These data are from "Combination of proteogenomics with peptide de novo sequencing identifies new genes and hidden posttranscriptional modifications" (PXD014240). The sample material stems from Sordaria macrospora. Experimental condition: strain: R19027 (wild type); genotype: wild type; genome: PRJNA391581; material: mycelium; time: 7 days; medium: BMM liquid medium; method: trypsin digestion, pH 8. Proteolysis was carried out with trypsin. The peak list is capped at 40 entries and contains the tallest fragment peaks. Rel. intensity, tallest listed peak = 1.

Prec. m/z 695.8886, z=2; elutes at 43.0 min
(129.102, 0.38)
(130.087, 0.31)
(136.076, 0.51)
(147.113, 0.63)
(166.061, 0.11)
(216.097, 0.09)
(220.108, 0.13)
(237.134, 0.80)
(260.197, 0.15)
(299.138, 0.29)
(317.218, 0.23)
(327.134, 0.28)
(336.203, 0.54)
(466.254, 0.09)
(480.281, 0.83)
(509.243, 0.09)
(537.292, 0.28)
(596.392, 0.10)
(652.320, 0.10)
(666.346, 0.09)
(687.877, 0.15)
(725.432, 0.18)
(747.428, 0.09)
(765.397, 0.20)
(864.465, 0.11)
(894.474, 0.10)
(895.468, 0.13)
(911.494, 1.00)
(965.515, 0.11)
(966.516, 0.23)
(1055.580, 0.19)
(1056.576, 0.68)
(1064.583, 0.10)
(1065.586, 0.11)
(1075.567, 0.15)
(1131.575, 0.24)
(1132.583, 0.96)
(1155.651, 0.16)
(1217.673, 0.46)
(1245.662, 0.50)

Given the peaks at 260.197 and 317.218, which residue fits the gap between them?
Observed 57.021, residue mass 57.021, matched to glycine (G).

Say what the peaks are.
129.102 y1-18, 130.087 y1-17, 136.076 immonium Y, 147.113 y1, 260.197 y2, 317.218 y3, 480.281 y4, 596.392 b6, 666.346 y6, 725.432 b7, 911.494 b9, 1131.575 b11

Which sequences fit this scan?
RGLGLVEADYGIK
Confidence: 0.99